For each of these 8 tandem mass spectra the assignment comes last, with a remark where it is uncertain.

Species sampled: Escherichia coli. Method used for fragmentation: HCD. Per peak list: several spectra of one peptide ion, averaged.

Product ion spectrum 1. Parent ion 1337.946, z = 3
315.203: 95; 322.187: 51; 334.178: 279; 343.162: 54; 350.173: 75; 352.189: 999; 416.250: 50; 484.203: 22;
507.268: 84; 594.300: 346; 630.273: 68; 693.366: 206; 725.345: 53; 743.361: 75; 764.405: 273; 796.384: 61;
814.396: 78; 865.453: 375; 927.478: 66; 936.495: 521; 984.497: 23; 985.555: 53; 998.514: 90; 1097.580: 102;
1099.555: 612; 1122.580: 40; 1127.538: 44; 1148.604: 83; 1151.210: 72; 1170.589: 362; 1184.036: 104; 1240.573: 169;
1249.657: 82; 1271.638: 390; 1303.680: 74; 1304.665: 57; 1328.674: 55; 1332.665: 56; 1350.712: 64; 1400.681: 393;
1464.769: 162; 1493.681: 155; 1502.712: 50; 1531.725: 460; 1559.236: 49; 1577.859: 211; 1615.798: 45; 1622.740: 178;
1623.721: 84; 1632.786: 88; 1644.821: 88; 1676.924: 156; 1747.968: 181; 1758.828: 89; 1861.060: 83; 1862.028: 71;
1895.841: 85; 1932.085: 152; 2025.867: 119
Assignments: 322.187 -> y2, 507.268 -> y4, 594.300 -> y5, 693.366 -> y6, 764.405 -> y7, 865.453 -> y8, 936.495 -> y9, 1099.555 -> y10, 1170.589 -> y11, 1271.638 -> y12, 1400.681 -> y13, 1531.725 -> y14, 1644.821 -> y15, 1559.236 -> y27^2, 1493.681 -> b13, 1622.740 -> b14, 1895.841 -> b16, 814.396 -> y15-NH3^2, 1623.721 -> b14+i
Match: LDDTSSEFNTQRVEC(+57.02)LELDN(+0.98)LMETAYATAVSANFR
Certainty: 0.75
Lower-ranked matches: LDDTSSEFN(+0.98)TQRVEC(+57.02)LELDNLMETAYATAVSANFR, 0.25
These differ only in where the modification sits.
From protein: Succinate dehydrogenase flavoprotein subunit (sdhA, P0AC41)

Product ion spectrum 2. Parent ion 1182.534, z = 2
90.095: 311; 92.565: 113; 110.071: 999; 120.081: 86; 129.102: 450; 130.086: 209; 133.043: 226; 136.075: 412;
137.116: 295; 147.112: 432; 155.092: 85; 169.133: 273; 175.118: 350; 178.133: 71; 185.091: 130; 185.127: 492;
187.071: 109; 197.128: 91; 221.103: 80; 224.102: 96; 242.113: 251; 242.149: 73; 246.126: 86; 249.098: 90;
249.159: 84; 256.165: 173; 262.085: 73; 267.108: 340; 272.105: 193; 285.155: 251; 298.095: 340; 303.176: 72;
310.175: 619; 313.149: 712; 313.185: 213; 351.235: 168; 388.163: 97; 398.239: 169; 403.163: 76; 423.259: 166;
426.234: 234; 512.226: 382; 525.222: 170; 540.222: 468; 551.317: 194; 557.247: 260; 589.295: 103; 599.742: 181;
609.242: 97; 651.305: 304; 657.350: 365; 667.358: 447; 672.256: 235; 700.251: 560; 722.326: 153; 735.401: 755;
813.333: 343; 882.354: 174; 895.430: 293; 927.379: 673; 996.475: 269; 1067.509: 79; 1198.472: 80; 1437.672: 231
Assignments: 147.112 -> y1, 310.175 -> y2, 423.259 -> y3, 551.317 -> y5, 735.401 -> y7, 895.430 -> y8, 996.475 -> y9, 1067.509 -> y10, 1437.672 -> y14, 403.163 -> b3, 540.222 -> b4, 700.251 -> b5, 813.333 -> b6, 927.379 -> b7, 1198.472 -> b10, 599.742 -> b10^2, 129.102 -> y1-H2O, 130.086 -> y1-NH3, 246.126 -> a2, 512.226 -> a4, 672.256 -> a5, 185.091 -> internal-PS, 185.127 -> internal-AI, 224.102 -> internal-PSG-H2O, 242.113 -> internal-PSG, 242.149 -> internal-GAI, 249.098 -> internal-EH-H2O, 262.085 -> internal-TC(+57.02), 267.108 -> internal-EH, 272.105 -> internal-PAC, 298.095 -> internal-HC(+57.02), 313.149 -> internal-PSGA, 388.163 -> internal-C(+57.02)LN, 426.234 -> internal-PSGAI, 525.222 -> internal-HC(+57.02)LN, 589.295 -> internal-PSGAIY, 110.071 -> imm. H, 133.043 -> imm. C(cam), 136.075 -> imm. Y
Match: LC(+57.02)EHC(+57.02)LNPACVATC(+57.02)PSGAIYK
Certainty: 0.99
Formula: C99H158N28O31S4 | Cleavages seen: 14 of 20 | From protein: Respiratory nitrate reductase 1 beta chain (narH, P11349)

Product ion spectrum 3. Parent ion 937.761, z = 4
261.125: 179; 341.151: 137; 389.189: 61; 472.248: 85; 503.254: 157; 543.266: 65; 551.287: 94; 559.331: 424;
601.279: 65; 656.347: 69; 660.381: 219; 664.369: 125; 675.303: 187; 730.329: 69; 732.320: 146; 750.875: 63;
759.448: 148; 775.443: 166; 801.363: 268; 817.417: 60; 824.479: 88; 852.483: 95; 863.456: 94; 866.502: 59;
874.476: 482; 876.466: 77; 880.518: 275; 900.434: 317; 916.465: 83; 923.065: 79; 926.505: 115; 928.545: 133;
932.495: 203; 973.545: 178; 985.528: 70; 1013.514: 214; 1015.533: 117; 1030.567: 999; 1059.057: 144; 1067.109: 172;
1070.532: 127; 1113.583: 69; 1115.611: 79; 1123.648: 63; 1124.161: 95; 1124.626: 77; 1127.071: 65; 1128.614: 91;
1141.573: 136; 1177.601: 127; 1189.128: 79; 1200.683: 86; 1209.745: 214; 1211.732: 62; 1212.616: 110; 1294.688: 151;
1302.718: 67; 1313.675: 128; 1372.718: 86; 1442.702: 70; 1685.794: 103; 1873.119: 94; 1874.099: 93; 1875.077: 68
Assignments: 559.331 -> y5, 660.381 -> y6, 759.448 -> y7, 874.476 -> y8, 973.545 -> y9, 1030.567 -> y10, 1200.683 -> y12, 1372.718 -> y14, 1209.745 -> b11, 1874.099 -> b17, 1124.161 -> b20^2, 985.528 -> y19-H2O^2, 1212.616 -> y23-H2O^2, 866.502 -> b8-NH3, 928.545 -> b17-H2O^2, 1294.688 -> b24-NH3^2, 261.125 -> internal-PY, 503.254 -> internal-PYIE, 675.303 -> internal-PYIEGD, 1875.077 -> b17+i
Match: KITLQNGKLNVPEN(+0.98)PIIPYIEGDGIGVDVTPAMLK
Certainty: 0.70
Lower-ranked matches: KITLQN(+0.98)GKLNVPENPIIPYIEGDGIGVDVTPAMLK, 0.15; other, 0.15
These differ only in where the modification sits.
From protein: Isocitrate dehydrogenase [NADP] (icd, P08200)

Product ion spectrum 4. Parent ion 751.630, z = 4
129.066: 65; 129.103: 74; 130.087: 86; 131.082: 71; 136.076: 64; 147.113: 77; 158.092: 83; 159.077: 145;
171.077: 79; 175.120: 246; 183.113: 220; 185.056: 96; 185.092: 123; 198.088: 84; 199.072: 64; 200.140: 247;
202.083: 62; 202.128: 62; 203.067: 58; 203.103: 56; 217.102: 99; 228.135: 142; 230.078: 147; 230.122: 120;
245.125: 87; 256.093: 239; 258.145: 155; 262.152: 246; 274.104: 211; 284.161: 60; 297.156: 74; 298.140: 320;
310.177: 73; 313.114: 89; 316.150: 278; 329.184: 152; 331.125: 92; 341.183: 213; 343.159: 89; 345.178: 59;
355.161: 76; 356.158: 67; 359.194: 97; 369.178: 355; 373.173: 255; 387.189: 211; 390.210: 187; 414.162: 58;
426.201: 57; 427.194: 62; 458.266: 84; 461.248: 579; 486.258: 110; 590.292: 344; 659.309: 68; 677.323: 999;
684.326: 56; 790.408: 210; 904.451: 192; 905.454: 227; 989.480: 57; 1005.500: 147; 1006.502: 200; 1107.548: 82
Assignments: 175.120 -> y1, 262.152 -> y2, 390.210 -> y3, 461.248 -> y4, 590.292 -> y5, 677.323 -> y6, 790.408 -> y7, 904.451 -> y8, 1005.500 -> y9, 1107.548 -> b21^2, 158.092 -> y1-NH3, 245.125 -> y2-NH3, 659.309 -> y6-H2O, 129.066 -> internal-GA, 131.082 -> internal-SA-CO, 159.077 -> internal-SA, 185.056 -> internal-DS-H2O, 185.092 -> internal-TT-H2O, 200.140 -> internal-LN-CO, 202.083 -> internal-NN(+0.98)-CO, 203.067 -> internal-DS, 203.103 -> internal-TT, 228.135 -> internal-LN, 230.078 -> internal-NN(+0.98), 256.093 -> internal-DSA-H2O, 258.145 -> internal-SAV, 274.104 -> internal-DSA, 298.140 -> internal-LDS-H2O, 313.114 -> internal-NN(+0.98)T-H2O, 316.150 -> internal-LDS, 329.184 -> internal-TNL, 331.125 -> internal-NN(+0.98)T, 343.159 -> internal-N(+0.98)LN, 359.194 -> internal-SAVT, 373.173 -> internal-DSAV, 387.189 -> internal-LDSA
Match: LGAIQNRLDSAVTN(+0.98)LNN(+0.98)TTTNLSEAQSR
Certainty: 0.15
Lower-ranked matches: LGAIQNRLDSAVTNLN(+0.98)N(+0.98)TTTNLSEAQSR, 0.15; LGAIQNRLDSAVTN(+0.98)LN(+0.98)NTTTNLSEAQSR, 0.15; LGAIQN(+0.98)RLDSAVTNLNN(+0.98)TTTNLSEAQSR, 0.10; other, 0.45
These differ only in where the modification sits.

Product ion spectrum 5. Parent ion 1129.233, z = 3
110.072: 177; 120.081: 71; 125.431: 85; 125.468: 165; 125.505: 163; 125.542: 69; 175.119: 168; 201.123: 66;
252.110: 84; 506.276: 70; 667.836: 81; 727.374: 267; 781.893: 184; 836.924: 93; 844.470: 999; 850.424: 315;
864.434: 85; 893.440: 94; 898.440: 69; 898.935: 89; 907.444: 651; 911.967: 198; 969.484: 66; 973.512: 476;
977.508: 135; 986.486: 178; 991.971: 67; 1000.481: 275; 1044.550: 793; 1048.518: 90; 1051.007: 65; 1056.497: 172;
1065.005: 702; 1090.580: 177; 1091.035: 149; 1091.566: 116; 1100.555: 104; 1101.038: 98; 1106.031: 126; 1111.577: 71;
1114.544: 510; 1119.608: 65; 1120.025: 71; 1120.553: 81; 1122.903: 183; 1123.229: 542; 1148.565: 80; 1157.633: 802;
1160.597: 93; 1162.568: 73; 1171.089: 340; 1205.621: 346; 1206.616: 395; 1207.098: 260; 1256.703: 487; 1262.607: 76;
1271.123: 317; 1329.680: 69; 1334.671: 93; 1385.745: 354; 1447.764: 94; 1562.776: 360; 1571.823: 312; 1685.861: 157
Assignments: 175.119 -> y1, 506.276 -> y4, 844.470 -> y7, 973.512 -> y8, 1044.550 -> y9, 1157.633 -> y10, 1256.703 -> y11, 1385.745 -> y12, 1571.823 -> y13, 1091.035 -> y18^2, 1048.518 -> y26^3, 727.374 -> b6, 864.434 -> b7, 977.508 -> b8, 1205.621 -> b10, 1334.671 -> b11, 667.836 -> b11^2, 1447.764 -> b12, 1562.776 -> b13, 781.893 -> b13^2, 850.424 -> b14^2, 1207.098 -> b20^2, 898.935 -> b15-H2O^2, 991.971 -> b16-H2O^2, 1056.497 -> b17-H2O^2, 1106.031 -> b18-H2O^2, 1162.568 -> b19-H2O^2, 1262.607 -> b21-H2O^2, 1123.229 -> prec-H2O^3, 201.123 -> internal-TV, 110.072 -> imm. H, 1206.616 -> b10+i
Match: LEVNRDHLLDELDHN(+0.98)WEVLAEPIQTVMR
Certainty: 0.99
Formula: C148H233N41O48S | Cleavages seen: 18 of 27 | From protein: Adenylosuccinate lyase (purB, P0AB89)

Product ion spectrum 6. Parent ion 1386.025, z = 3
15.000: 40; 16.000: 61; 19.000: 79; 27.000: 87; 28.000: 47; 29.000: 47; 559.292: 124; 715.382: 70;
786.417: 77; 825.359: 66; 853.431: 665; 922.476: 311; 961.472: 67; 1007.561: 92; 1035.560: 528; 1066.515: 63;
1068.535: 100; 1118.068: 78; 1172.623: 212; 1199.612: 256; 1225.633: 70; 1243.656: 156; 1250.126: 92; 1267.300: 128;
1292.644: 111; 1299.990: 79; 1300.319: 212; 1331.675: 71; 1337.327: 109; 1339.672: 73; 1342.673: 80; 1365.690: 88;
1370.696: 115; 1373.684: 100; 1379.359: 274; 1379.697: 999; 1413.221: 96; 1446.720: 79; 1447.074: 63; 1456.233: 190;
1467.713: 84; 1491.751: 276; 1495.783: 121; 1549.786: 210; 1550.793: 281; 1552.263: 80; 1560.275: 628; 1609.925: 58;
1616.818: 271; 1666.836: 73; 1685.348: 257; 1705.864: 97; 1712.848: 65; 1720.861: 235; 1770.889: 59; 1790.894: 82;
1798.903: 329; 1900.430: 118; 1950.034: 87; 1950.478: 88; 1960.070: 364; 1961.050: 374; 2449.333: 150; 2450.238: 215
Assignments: 1066.515 -> y11, 1549.786 -> y16, 1705.864 -> y17, 853.431 -> y17^2, 1068.535 -> y21^2, 1950.478 -> y38^2, 922.476 -> b9, 1035.560 -> b10, 1172.623 -> b11, 1243.656 -> b12, 961.472 -> b18^2, 1118.068 -> b21^2, 1331.675 -> y26-NH3^2, 1552.263 -> y30-H2O^2, 1712.848 -> y33-H2O^2, 1225.633 -> b12-H2O, 1007.561 -> a10, 1550.793 -> y16+i
Match: KQVSDGVAHIHASFN(+0.98)N(+0.98)TIVTITDRQGNALGWATAGGSGFR
Certainty: 0.90
Formula: C180H279N55O59 | Cleavages seen: 11 of 39 | From protein: Small ribosomal subunit protein uS11 (rpsK, P0A7R9)

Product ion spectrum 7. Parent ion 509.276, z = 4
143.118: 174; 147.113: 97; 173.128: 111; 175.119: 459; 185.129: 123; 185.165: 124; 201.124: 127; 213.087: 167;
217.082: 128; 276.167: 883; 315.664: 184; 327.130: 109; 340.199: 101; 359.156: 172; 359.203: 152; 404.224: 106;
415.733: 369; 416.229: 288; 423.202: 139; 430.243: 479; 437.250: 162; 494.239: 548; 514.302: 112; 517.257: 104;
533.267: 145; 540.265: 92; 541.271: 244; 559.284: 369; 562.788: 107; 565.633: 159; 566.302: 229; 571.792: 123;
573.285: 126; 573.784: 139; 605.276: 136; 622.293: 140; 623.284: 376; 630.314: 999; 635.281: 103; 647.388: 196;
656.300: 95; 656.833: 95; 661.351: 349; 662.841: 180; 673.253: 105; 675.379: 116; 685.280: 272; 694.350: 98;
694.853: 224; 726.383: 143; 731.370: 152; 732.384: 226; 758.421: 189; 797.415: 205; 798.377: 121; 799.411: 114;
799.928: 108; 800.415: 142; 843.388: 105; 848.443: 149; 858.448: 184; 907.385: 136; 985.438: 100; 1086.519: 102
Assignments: 175.119 -> y1, 276.167 -> y2, 415.733 -> y7^2, 573.285 -> y10^2, 630.314 -> y11^2, 694.350 -> y12^2, 799.411 -> y14^2, 565.633 -> y15^3, 340.199 -> b3, 437.250 -> b4, 647.388 -> b6, 416.229 -> y7^2+i, 573.784 -> y10^2+i
Match: KPNPPIKNEADNGLRNTR
Certainty: 0.90
Formula: C85H144N30O28 | Cleavages seen: 8 of 17 | From protein: Peptidyl-prolyl cis-trans isomerase A (ppiA, P0AFL3)

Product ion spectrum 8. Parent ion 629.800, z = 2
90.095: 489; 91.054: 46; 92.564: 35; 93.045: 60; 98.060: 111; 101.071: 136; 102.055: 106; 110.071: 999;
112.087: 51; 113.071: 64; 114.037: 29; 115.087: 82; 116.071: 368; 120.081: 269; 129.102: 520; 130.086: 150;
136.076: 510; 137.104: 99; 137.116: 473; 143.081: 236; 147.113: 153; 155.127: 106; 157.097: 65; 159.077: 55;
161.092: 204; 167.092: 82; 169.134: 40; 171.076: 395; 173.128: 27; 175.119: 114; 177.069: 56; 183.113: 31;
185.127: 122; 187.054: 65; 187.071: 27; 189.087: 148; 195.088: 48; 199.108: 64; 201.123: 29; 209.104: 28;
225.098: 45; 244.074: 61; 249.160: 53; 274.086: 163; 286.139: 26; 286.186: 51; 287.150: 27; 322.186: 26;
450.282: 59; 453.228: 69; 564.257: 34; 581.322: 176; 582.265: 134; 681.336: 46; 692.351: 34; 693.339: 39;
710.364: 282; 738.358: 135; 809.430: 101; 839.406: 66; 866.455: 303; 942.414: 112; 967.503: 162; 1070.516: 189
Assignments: none
Match: no peptide assigned